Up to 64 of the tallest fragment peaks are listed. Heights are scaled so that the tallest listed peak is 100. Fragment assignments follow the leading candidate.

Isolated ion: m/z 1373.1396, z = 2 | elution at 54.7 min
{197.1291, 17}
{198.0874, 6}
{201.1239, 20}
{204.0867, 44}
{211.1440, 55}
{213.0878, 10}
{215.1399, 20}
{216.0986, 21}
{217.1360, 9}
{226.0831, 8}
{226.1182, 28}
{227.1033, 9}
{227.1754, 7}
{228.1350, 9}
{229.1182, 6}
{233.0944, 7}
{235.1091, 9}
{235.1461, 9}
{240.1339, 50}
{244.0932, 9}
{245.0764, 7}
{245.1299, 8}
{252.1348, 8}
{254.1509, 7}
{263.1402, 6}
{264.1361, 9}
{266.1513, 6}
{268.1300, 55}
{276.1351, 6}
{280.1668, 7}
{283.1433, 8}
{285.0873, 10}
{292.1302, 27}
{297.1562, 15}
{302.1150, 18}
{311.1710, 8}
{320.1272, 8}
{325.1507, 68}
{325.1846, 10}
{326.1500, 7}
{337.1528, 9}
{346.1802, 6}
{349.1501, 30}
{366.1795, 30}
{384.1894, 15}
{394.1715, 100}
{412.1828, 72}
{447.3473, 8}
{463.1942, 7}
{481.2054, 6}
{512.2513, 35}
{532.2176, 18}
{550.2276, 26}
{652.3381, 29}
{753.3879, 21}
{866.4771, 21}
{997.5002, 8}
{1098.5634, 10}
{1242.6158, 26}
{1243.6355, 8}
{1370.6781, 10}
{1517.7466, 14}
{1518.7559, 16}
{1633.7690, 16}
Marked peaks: 652.3381 is y5+, 753.3879 is y6+, 866.4771 is y7+, 997.5002 is y8+, 1098.5634 is y9+, 1242.6158 is y11+, 1370.6781 is y12+, 1517.7466 is y13+, 268.1300 is b3+, 325.1507 is b4+, 412.1828 is b5+, 394.1715 is b5-H2O+, 481.2054 is b6-H2O+, 240.1339 is a3+, 297.1562 is a4+, 384.1894 is a5+, 197.1291 is int. LT-H2O, 198.0874 is int. SQ-H2O, 211.1440 is int. PL, 215.1399 is int. LT, 216.0986 is int. SQ, 217.1360 is int. ML-CO, 233.0944 is int. TM, 235.1461 is int. YV-CO, 245.1299 is int. ML, 263.1402 is int. YV, 264.1361 is int. QY-CO, 276.1351 is int. FQ, 292.1302 is int. QY, 302.1150 is int. WD, 320.1272 is int. STM, 346.1802 is int. TML, 512.2513 is int. PLWD, 1518.7559 is y13+ isotope
Candidates, best first:
1. (-17.03)-QGVGSSSMPLWDFQGSTMLTSQYVR, 90%
PTMs: cyclisation to pyroglutamate on the N-terminus
Molecular formula: C120H181N31O39S2
Calculated monoisotopic mass: 2744.2574 Da
Precursor error: +2.6 ppm
Cleavages seen: 11 of 24
Protein: Vesicular integral-membrane protein VIP36 (LMAN2, Q12907)
Residues: 65-89
Taxon: Homo sapiens
Precursor neutral mass: 2744.265 Da
Stretches of unproven order: Q1-V3, S6-D12, G15-S16, S21-R25

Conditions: Source species: Homo sapiens. The sample: material: urinary exosomes. Fragmentation was done with HCD.